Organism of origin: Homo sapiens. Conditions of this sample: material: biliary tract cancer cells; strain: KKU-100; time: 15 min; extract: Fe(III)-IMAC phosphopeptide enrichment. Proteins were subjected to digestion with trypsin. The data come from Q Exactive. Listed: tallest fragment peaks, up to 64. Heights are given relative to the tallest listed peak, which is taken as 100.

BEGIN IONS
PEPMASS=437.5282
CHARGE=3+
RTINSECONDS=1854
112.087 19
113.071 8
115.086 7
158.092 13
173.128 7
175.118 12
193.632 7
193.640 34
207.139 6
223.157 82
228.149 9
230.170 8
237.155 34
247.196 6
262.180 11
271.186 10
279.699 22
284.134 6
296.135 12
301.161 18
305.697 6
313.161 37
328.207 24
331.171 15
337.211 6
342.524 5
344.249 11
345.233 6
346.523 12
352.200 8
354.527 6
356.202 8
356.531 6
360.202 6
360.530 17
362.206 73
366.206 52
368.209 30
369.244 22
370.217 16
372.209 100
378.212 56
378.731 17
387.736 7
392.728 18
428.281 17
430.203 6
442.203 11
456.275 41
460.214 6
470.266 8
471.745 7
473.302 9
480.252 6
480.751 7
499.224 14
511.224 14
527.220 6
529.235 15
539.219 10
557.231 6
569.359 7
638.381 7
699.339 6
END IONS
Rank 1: [TMT6plex]-RSIS[Phospho]ESS[Phospho]R
Posterior probability: 65%
Not ruled out: [TMT6plex]-RSIS[Phospho]ES[Phospho]SR, probability 30%
These differ only in where the modification sits.
Protein: Pinin (PNN, Q9H307); Residues: 689-696; Species: Homo sapiens; Observed mass: 1309.563 Da
Peak labels for the first candidate:
immonium R-NH3: 112.09
y1-NH3: 158.09
y1: 175.12
b1²⁺: 193.64
b2-H2O²⁺: 228.15
whole tag: 230.17
b2²⁺: 237.16
b4-H3PO4²⁺: 328.21
y3-H3PO4: 331.17
b5-H3PO4²⁺: 392.73
b2-NH3: 456.28
y4-H3PO4: 460.21
b2: 473.30
b3-NH3: 569.36